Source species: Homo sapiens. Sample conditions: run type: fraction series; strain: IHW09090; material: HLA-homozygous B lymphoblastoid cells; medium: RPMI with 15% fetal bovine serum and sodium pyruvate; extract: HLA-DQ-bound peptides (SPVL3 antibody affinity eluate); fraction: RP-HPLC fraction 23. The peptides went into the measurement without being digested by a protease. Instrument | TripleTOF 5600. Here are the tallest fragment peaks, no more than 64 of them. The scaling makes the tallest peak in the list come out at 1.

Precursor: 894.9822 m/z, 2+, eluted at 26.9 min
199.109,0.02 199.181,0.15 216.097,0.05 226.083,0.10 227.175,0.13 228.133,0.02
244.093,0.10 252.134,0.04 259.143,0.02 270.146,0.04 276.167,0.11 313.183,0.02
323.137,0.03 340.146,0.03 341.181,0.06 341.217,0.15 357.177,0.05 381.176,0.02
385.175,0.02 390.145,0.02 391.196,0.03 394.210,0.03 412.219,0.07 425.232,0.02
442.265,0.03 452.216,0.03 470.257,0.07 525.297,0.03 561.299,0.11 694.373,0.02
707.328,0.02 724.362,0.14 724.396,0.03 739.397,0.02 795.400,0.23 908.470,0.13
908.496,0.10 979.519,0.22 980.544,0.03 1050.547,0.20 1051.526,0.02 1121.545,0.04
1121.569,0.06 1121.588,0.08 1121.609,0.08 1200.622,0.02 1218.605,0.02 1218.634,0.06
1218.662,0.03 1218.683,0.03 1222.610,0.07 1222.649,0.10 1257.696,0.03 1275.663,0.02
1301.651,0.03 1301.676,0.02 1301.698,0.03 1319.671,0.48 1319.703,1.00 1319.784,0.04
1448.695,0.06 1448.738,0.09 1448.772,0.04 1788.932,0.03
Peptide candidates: {"IINEPTAAAIAYGLDRT": 0.99}
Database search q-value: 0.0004; Source protein: Heat shock 70 kDa protein 1A (HSPA1A, P0DMV8); Order taken from the database: G13-L14, R16-T17
What each peak is: y13 at 1319.70; y7 at 795.40; y9 at 979.52; y10 at 1050.55; b3 at 341.22; a2 at 199.18; y6 at 724.36; b2 at 227.18; y2 at 276.17; y5 at 561.30; int(NE) at 244.09; y8 at 908.50; y12 at 1222.65; int(NE-H2O) at 226.08; y14 at 1448.74; y11 at 1121.59; b4 at 470.26; int(PTAAA) at 412.22; int(PTAA) at 341.18; int(INE) at 357.18; int(NE-CO) at 216.10; int(PTA-H2O) at 252.13; int(PTA) at 270.15; a4 at 442.27; y3 at 391.20; y13-H2O at 1301.68; int(PT) at 199.11; int(IN) at 228.13; y2-NH3 at 259.14; y6-NH3 at 707.33; b7 at 739.40